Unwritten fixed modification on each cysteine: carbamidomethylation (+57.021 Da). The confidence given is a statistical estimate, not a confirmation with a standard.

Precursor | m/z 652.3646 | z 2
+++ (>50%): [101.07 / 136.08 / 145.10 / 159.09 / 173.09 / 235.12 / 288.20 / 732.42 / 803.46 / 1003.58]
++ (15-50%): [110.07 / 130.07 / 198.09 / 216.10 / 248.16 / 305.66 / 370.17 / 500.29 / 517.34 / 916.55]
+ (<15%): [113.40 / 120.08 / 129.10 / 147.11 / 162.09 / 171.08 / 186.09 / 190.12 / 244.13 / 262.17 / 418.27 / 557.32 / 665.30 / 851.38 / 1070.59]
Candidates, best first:
- TAQSIASQVGITK, 0.99
PTMs: none; Molecular formula: C55H98N16O20; Calculated monoisotopic mass: 1302.7143 Da; Backbone bonds with an ion: 9 of 12; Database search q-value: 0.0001; Protein match: Copper-transporting ATPase 1 (Atp7a, B9EJ97); Location: 1252-1264; Observed mass: 1302.715 Da; Residues whose order the peaks leave open: T1-A2, S7-Q8, G10-I11
Labelled peaks: 101.07 is immonium Q, 129.10 is y1-18, 145.10 is a2, 147.11 is y1, 173.09 is b2, 198.09 is int(QS-18), 216.10 is int(QS), 248.16 is y2, 370.17 is b4-18, 418.27 is y4, 517.34 is y5, 557.32 is y11-18(2+), 732.42 is y7, 803.46 is y8, 916.55 is y9, 1003.58 is y10

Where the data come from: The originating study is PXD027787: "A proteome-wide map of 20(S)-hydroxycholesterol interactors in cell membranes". Taxon: Mus musculus. Proteins were proteolysed with trypsin. Fragmentation technique: HCD.